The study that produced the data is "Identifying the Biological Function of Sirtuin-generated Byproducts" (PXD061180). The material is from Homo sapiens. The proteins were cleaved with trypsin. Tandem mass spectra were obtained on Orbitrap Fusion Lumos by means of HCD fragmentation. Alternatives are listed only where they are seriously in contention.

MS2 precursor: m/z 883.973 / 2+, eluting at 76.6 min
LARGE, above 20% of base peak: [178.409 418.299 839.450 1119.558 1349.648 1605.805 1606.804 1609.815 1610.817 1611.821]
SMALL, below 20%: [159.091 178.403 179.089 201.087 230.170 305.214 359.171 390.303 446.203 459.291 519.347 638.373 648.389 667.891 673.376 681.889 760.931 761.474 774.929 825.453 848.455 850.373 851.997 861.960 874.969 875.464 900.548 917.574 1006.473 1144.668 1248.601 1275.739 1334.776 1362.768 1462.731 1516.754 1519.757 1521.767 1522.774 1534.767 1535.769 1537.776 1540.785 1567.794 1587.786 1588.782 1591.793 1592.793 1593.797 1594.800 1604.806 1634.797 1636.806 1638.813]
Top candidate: [TMTpro]-ITELRPFNSWEA
Match confidence: 99%
PTMs: a TMTpro tag on the N-terminus; Theoretical neutral mass: 1765.9324 Da; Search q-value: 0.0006; Protein: SWI/SNF-related matrix-associated actin-dependent regulator of chromatin subfamily A containing DEAD/H box 1 (SMARCAD1, Q9H4L7); Position in protein: 415-426; Protein's organism: Homo sapiens; Observed mass: 1765.931 Da; Specificity: one end was not made by the enzyme
Assignments: 159.091 immonium W | 201.087 y2-18 | 305.214 intact tag | 359.171 internal PFN | 390.303 a1 | 418.299 b1 | 446.203 internal PFNS | 519.347 b2 | 638.373 b8(2+) | 648.389 b3 | 673.376 b9-17(2+) | 681.889 b9(2+) | 761.474 b4 | 774.929 b10(2+) | 839.450 b11(2+) | 850.373 y7 | 874.969 prec-18(2+) | 875.464 prec-17(2+) | 900.548 b5-17 | 917.574 b5 | 1006.473 y8 | 1119.558 y9 | 1144.668 b7-17 | 1248.601 y10 | 1275.739 b8 | 1334.776 a9 | 1349.648 y11 | 1362.768 b9